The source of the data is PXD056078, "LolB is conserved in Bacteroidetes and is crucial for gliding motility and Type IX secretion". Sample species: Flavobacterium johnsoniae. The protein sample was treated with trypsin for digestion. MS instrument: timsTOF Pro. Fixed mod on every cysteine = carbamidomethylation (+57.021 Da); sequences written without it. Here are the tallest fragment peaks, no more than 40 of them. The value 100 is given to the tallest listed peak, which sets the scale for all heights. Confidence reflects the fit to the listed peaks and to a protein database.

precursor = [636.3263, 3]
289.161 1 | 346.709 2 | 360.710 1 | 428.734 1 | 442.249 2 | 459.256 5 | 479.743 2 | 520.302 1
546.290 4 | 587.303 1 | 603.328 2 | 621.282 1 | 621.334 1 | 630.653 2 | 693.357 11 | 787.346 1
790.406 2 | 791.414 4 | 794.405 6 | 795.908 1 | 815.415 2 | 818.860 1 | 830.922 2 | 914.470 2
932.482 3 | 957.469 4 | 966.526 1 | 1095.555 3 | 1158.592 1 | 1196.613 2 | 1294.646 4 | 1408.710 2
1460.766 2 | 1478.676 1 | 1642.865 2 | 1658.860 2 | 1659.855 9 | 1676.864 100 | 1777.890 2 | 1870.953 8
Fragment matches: 459.256 = y4; 546.290 = y5 +S; 693.357 = y6 +F; 794.405 = y7 +T; 957.469 = y8 +Y; 1294.646 = y11 +HTV; 790.406 = y14^2+ +TAL; 1676.864 = y15 +P; 1460.766 = y13-H2O; 1658.860 = y15-H2O; 932.482 = b9-H2O; 1095.555 = b10-H2O; 630.653 = precursor-NH3^3+; 621.334 = internal-PTALHT
What it could be:
#1 ETPTALHTVYTFSPQSK, 0.99
Calculated monoisotopic mass: 1905.9472 Da
Explained intensity: 73%
Bond coverage: 8 of 16
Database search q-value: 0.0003
Source protein: Hypothetical lipoprotein (Fjoh_3417, A5FEE3)
Protein positions: 100-116
Neutral mass: 1905.957 Da
Cleavage: one end was not made by the enzyme